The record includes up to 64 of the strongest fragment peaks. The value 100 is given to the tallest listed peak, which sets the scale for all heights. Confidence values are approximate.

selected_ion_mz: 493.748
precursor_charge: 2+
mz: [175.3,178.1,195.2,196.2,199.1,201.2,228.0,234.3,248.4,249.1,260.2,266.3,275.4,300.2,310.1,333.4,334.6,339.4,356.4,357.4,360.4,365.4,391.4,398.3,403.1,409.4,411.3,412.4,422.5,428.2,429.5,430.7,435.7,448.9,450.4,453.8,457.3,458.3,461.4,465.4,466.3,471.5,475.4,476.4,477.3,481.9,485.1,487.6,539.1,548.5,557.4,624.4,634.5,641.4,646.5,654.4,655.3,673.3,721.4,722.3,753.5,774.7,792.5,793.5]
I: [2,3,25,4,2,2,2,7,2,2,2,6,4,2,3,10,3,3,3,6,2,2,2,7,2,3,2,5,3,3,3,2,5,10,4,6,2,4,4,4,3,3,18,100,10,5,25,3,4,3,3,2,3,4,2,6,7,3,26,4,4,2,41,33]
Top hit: GHASSVDVSK 99%
Elemental formula: C40H67N13O16; Backbone bonds with an ion: 5 of 9; Precursor neutral mass: 985.481 Da
Ions assigned: b2 = 195.2; y2 = 234.3; b3 = 266.3; y3 = 333.4; prec-H2O 2+ = 485.1; y6 = 634.5; b7 = 654.4; y7 = 721.4; y7 13C = 722.3; b8 = 753.5; y8 = 792.5

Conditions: The study's record names Bathymodiolus thermophilus and Bathymodiolus azoricus. Proteins were digested with trypsin. Fragment tolerance: 0.5 m/z.